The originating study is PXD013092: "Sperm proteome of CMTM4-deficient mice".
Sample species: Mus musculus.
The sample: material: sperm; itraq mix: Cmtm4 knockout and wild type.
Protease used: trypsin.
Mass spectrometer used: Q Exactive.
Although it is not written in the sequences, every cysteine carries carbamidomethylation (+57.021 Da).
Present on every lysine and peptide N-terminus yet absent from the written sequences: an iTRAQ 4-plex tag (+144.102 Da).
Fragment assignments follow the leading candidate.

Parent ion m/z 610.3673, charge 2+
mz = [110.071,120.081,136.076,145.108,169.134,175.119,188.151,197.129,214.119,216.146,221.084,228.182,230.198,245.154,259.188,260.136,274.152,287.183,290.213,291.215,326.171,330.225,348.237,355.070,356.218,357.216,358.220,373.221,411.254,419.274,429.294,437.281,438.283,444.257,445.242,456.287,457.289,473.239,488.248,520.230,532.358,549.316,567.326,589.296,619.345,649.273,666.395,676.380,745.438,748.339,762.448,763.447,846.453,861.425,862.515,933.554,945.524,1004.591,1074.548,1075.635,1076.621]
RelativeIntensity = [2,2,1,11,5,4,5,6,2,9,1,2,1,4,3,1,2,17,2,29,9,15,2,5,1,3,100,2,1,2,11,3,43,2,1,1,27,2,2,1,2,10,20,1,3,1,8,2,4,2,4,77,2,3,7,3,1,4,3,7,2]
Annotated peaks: 358.220 [b3]; 763.447 [y5]; 438.283 [y2]; 291.215 [y1]; 457.289 [b4]; 567.326 [y3]; 287.183 [b2]; 330.225 [a3]; 429.294 [a4]; 145.108 [intact tag]; 549.316 [y3-H2O]; 216.146 [b1]; 326.171 [internal PVE]; 666.395 [y4]; 862.515 [y6]; 197.129 [internal VP]; 188.151 [a1]; 169.134 [internal VP-CO]; 745.438 [y5-H2O]; 1004.591 [y8]; 933.554 [y7]; 259.188 [a2]; 473.239 [internal PVEF]; 373.221 [y5-H2O++]; 120.081 [imm F]
Best match: AAAVPVEFK (confidence 99%)
Modifications: only the fixed ones; Molecular formula: C52[13C]6H94N12[15N]2O14; Theoretical neutral mass: 1218.7216 Da; Bond coverage: 8 of 8; Protein match: Isocitrate dehydrogenase [NAD] subunit, mitochondrial (Idh3b, Q91VA7); Position in protein: 72-80; Taxon: Mus musculus; Order not fixed by the main ion series: none